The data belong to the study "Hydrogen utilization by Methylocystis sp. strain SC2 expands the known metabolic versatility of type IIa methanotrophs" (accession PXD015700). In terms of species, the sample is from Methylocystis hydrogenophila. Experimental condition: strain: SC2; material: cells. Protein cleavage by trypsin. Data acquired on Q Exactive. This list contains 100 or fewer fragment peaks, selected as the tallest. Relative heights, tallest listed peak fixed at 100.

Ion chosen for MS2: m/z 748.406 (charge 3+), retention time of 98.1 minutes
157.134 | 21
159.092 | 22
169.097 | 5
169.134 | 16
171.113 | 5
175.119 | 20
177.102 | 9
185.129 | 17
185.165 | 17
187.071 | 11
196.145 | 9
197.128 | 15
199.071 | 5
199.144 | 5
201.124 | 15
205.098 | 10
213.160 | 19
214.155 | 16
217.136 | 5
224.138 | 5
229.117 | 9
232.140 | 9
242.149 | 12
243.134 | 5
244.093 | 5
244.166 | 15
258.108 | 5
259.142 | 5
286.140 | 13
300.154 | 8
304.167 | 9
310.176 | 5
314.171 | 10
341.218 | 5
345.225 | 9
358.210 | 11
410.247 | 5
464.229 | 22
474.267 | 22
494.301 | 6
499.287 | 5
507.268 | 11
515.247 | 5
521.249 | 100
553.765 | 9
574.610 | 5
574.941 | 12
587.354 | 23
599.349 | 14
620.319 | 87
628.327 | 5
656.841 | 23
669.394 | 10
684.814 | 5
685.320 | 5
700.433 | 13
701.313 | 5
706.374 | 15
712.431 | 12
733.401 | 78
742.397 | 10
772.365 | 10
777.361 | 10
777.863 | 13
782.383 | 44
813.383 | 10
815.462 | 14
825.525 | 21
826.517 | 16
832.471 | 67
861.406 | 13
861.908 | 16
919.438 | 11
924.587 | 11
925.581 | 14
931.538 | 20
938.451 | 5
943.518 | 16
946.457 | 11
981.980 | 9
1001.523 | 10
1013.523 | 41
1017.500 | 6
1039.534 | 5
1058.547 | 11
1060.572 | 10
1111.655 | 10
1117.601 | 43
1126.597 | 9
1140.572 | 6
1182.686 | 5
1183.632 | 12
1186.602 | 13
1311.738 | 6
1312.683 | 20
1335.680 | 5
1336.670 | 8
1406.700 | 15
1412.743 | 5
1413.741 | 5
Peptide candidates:
#1 ALKDAGLSAADIGEVVLVGGMTR (0.99)
Modifications: none
Matched intensity: 52%
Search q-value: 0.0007
From protein: Chaperone protein DnaK (dnaK, A0ABX6EHL0)
Location: 318-340
Peaks accounted for: 157.134 a2 | 171.113 GL internal | 175.119 y1 | 185.129 b2 | 185.165 VL-CO internal | 187.071 DA internal | 199.144 VV internal | 201.124 LS internal | 213.160 VL internal | 229.117 DI internal | 242.149 AGL internal | 244.093 DAG internal | 258.108 AAD internal | 259.142 y2-NH3 | 286.140 DIG internal | 300.154 ADI internal | 464.229 y4 | 499.287 b5 | 507.268 b11 2+ | 521.249 y5 | 620.319 y6 | 656.841 b14 2+ | 669.394 b7 | 706.374 b15 2+ | 733.401 y7 | 742.397 prec-H2O 3+ | 832.471 y8 | 931.538 y9 | 1013.523 b11 | 1060.572 y10 | 1117.601 y11 | 1183.632 b13 | 1312.683 b14